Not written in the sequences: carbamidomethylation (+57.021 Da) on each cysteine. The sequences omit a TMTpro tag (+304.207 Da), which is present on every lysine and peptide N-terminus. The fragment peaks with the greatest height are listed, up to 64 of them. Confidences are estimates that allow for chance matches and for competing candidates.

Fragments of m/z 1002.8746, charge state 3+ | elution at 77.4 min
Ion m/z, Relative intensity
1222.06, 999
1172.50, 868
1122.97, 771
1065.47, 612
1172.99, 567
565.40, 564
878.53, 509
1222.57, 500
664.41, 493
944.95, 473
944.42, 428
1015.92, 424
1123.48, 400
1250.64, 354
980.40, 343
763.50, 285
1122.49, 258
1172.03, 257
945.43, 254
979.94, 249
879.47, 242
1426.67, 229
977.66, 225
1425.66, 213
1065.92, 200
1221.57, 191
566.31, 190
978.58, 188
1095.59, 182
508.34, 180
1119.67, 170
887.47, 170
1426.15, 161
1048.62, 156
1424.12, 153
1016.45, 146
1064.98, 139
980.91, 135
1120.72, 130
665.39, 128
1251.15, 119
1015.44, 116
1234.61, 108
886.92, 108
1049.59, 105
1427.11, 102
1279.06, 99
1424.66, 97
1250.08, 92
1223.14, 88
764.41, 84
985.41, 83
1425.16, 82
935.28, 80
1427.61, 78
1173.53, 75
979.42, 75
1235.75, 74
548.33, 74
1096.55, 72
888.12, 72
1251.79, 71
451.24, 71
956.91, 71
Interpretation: KDNEPYSCGLDAAVDVVGGK 99%
Modifications: only the fixed ones
Share of listed intensity explained: 59%
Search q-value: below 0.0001
Protein: Transcriptional regulator, HxlR family (KY5_5149, A0A291QF72)
Residues: 3-22
Taxon: Streptomyces formicae
Measured neutral mass: 3005.602 Da
Residues whose order the peaks leave open: K1-E4, P5-L10
Labelled peaks: 451.24 = y1+, 508.34 = y2+, 565.40 = y3+, 664.41 = y4+, 763.50 = y5+, 878.53 = y6+, 977.66 = y7+, 1048.62 = y8+, 1119.67 = y9+, 1234.61 = y10+, 956.91 = y16++, 1095.59 = b4+, 886.92 = b10++, 944.95 = b11++, 980.40 = b12++, 1015.92 = b13++, 1065.47 = b14++, 1122.97 = b15++, 1172.50 = b16++, 1222.06 = b17++, 1250.08 = b18++, 1279.06 = b19++, 1425.66 = b7-NH3+, 566.31 = y3+ isotope, 665.39 = y4+ isotope, 764.41 = y5+ isotope, 879.47 = y6+ isotope, 1049.59 = y8+ isotope, 1096.55 = b4+ isotope, 1120.72 = y9+ isotope, 1235.75 = y10+ isotope

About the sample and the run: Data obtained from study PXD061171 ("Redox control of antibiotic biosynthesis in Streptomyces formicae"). Derived from Streptomyces formicae. Sample conditions: material: whole-cell biomass; medium: SFM agar; time: 5 days growth. The digest was prepared with trypsin. Note that the data were acquired on Orbitrap Eclipse with CID fragmentation. MS2 resolution: low (0.5 m/z tolerance).